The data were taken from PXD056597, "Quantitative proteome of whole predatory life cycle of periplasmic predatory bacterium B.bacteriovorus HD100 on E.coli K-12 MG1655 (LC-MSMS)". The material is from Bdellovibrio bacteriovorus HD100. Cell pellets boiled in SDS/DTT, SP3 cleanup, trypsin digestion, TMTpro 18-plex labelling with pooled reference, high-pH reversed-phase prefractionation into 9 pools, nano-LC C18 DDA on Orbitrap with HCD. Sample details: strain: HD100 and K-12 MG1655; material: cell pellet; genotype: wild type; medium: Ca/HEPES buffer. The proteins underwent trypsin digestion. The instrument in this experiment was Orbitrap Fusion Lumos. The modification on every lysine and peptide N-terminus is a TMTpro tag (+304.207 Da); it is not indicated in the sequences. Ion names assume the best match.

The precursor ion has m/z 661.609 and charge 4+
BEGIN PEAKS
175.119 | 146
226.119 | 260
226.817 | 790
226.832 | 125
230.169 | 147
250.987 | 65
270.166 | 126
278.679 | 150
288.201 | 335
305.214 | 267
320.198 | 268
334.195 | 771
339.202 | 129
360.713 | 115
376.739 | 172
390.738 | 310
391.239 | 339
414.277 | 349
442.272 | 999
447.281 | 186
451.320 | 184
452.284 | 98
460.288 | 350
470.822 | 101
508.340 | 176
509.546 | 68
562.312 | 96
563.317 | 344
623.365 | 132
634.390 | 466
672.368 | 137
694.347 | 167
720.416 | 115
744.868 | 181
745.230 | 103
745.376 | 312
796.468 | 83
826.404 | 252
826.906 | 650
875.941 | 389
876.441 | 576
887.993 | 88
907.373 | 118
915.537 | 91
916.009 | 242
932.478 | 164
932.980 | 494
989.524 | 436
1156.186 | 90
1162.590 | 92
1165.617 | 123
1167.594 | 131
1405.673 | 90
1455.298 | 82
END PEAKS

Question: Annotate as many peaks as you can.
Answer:
  175.119 y1 +R
  288.201 y2 +I
  460.288 y4 +AT
  672.368 y6 +PD
  694.347 y12 2+
  744.868 y13 2+ +T
  826.404 y14 2+ +Y
  875.941 y15 2+ +V
  932.478 y16 2+ +L
  442.272 b1 +H
  270.166 b2 2+ +P
  334.195 b3 2+ +Q
  390.738 b4 2+ +I
  447.281 b5 2+ +L
  414.277 a1
  339.202 int. PQI
  452.284 int. PQIL
  305.214 cleaved tag
  745.376 y13 2+ 13C
  876.441 y15 2+ 13C

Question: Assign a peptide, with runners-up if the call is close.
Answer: HPQILVYTSQTNERPDATIR, 99%